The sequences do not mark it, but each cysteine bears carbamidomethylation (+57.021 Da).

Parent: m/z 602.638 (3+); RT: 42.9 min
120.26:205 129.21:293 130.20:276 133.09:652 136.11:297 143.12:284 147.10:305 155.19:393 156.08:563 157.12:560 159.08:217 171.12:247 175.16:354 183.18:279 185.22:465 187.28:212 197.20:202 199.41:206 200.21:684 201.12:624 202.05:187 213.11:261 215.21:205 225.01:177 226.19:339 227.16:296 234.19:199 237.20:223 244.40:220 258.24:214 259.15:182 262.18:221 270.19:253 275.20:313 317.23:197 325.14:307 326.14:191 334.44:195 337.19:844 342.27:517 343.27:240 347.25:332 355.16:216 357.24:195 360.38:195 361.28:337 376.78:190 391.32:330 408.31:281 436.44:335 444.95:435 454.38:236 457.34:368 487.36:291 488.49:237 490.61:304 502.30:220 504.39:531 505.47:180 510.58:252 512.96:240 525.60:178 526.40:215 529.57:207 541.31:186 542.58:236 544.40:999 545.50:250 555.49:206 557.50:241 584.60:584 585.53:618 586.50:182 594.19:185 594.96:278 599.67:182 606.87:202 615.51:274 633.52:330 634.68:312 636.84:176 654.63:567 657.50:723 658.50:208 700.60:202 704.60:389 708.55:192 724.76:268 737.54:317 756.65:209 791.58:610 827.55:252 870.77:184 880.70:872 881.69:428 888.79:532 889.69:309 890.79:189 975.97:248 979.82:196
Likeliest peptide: EPQVYTLSPSAEELSR [confident]
Modifications: none | Molecular formula: C78H124N20O29 | Intensity explained: 15% | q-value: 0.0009
Peak annotations: 175.16: y1 | 262.18: y2 | 504.39: y4 | 633.52: y5 | 704.60: y6 | 791.58: y7 | 888.79: y8 | 444.95: y8^2+ | 454.38: b4 | 615.51: y5-H2O | 136.11: imm Y | 505.47: y4 13C | 889.69: y8 13C

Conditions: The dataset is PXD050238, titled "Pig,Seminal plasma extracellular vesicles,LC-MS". Taxonomy: Sus scrofa domesticus. Sample conditions: strain: Yorkshire; material: seminal plasma extracellular vesicles; extract: ultracentrifugation-isolated vesicles, urea lysis, FASP trypsin digest. The enzyme used for digestion was trypsin. Instrument and fragmentation method: Orbitrap Fusion, HCD. MS2 resolution: low (0.5 m/z tolerance).